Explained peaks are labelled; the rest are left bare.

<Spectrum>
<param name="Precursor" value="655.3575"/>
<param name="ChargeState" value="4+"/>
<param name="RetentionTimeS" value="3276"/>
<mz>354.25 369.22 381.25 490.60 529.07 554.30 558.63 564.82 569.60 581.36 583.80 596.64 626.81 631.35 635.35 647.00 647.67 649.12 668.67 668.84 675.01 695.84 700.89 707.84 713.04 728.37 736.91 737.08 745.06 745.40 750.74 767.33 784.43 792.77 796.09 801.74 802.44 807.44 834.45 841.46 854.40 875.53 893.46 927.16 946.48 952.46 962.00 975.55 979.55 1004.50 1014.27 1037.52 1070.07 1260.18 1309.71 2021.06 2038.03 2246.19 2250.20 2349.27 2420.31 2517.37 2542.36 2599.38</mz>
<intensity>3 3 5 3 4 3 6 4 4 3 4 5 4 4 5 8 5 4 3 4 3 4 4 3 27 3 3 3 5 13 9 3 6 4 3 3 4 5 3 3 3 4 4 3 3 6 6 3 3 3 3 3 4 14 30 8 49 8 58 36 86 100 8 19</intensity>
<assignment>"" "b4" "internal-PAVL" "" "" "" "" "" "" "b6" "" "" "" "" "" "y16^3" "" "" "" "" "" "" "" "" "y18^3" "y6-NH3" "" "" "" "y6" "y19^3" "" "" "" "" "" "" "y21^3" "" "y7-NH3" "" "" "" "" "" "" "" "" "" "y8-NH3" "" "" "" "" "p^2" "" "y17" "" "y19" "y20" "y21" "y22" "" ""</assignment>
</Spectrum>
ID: TPAVLVVHENRGLNPYIEDVARR - highly likely
Mods: none
Monoisotopic mass: 2617.4089 Da
Matched intensity: 66%
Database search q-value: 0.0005
Measured neutral mass: 2617.401 Da
Order taken from the database: H8-I17, E18-R23

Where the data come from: The digestion used trypsin. Acquisition instrument: timsTOF Pro.